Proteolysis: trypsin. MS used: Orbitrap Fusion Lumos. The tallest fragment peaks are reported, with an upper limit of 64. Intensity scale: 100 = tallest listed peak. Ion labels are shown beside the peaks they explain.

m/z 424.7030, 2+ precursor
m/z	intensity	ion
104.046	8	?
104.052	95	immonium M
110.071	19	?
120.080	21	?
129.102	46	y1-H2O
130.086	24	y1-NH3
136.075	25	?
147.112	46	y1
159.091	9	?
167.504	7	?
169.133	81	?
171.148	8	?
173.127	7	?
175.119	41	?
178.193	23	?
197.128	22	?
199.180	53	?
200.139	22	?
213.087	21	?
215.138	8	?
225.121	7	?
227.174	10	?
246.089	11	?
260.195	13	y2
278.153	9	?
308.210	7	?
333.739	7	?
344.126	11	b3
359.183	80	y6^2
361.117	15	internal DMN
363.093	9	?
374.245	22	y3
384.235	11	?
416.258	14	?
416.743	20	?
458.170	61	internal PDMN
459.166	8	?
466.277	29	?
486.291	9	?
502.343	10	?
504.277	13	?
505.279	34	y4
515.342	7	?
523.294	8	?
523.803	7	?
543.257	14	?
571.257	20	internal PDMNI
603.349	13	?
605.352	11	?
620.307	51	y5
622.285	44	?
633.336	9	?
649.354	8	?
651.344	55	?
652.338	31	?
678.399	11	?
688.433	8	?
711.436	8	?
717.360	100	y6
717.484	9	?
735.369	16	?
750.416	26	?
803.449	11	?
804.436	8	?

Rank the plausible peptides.
MPDMNIK [confident]

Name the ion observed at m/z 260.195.
Ion y2 is the peak at m/z 260.195: the last 2 residues (IK), charge 1+.

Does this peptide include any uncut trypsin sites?
No missed sites.

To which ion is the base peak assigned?
m/z 717.360 corresponds to y6, i.e. the last 6 residues (PDMNIK), charge 1+.

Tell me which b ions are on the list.
b3.